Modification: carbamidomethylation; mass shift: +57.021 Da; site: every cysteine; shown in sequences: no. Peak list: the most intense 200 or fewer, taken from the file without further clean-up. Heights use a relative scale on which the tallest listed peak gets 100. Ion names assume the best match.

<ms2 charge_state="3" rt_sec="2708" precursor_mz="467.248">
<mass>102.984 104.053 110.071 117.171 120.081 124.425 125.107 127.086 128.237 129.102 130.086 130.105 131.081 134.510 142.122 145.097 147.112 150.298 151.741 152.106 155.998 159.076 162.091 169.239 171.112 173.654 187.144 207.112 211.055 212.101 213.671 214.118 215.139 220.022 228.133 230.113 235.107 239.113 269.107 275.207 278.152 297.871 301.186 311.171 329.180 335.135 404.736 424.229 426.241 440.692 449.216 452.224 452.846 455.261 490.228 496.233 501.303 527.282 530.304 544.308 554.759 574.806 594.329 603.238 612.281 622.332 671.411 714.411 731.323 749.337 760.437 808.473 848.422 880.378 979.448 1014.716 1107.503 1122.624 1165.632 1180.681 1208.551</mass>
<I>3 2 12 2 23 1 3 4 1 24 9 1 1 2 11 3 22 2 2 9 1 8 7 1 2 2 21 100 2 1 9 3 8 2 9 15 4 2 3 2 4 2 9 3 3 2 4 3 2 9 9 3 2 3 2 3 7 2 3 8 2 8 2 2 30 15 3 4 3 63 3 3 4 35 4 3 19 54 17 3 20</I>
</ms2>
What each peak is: none
Top hit: no peptide assigned
Neutral mass: 1398.722 Da

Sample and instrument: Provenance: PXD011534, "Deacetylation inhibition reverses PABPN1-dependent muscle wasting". The origin of the sample is Mus musculus. Sample conditions: genotype: PABPN1 knockdown (shRNA); extract: acetyl-lysine peptide enrichment. Proteins were proteolysed with trypsin. Analysis was carried out on Q Exactive.